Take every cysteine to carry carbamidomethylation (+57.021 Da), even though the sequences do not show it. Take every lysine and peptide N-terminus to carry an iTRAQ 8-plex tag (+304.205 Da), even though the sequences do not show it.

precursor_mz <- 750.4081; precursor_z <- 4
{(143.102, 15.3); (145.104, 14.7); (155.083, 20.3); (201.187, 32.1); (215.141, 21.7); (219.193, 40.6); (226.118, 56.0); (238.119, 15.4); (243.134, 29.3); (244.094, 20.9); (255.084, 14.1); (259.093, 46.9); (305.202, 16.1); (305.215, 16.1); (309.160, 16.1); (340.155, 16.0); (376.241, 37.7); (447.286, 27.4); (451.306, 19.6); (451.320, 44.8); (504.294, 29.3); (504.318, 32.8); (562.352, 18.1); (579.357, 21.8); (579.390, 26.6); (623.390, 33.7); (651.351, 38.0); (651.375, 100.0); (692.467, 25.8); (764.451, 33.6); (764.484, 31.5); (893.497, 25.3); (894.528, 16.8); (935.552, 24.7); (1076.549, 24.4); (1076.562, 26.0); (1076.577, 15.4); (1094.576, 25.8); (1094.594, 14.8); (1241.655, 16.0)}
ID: AAGFIENSFLELEPGAINELQK - 45%; AAGFIENSFLELEPGALNELQK - 45%
Observed mass: 2997.603 Da
Peak labels for the first candidate: 451.32 y1; 692.47 y3; 935.55 y5; 447.29 b2; 504.32 b3; 651.38 b4; 764.45 b5; 893.50 b6; 1094.58 b8; 1241.66 b9; 562.35 y2-NH3; 1076.56 b8-H2O; 226.12 int PGA; 305.22 tag ion

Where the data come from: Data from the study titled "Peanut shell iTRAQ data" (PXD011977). The sample material stems from Arachis hypogaea. Conditions of this sample: run type: fraction series; material: shell; extract: high-pH reversed-phase peptide fraction; itraq channels: mixed treatment conditions. Proteolysis: trypsin. Spectrometer: TripleTOF 5600.